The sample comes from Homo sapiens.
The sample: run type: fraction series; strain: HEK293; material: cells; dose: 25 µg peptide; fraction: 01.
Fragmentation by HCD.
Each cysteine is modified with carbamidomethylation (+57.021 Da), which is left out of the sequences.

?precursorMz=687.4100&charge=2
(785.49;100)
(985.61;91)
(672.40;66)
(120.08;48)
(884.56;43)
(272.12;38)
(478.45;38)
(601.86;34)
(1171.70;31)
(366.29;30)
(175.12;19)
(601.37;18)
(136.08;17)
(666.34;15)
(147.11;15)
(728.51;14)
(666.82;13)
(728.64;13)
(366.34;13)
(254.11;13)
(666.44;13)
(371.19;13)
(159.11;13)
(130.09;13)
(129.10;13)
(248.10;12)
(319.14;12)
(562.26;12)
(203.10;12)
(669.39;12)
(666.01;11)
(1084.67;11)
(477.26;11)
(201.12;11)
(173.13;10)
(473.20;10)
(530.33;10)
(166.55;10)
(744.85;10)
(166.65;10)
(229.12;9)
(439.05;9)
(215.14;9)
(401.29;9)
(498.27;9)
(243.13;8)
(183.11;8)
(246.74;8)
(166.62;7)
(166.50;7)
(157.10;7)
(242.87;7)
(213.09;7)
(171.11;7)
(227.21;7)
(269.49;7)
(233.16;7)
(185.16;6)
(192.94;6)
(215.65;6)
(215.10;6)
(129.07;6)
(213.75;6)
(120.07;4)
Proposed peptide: TTSVTVLAAELLR, near certain, 99%
Formula: C60H108N16O20 | Calculated monoisotopic mass: 1372.7926 Da | Error: +9.4 ppm | Protein's organism: Homo sapiens | Order not fixed by the main ion series: none
Fragment annotation: 785.49 is y7, 985.61 is y9, 672.40 is y6, 884.56 is y8, 272.12 is b3-H2O, 1171.70 is y11, 175.12 is y1, 601.37 is y5, 371.19 is b4-H2O, 203.10 is b2, 1084.67 is y10, 201.12 is internal VT, 173.13 is internal VT-CO, 530.33 is y4, 215.14 is internal EL-CO, 401.29 is y3, 243.13 is internal EL, 183.11 is internal VT-H2O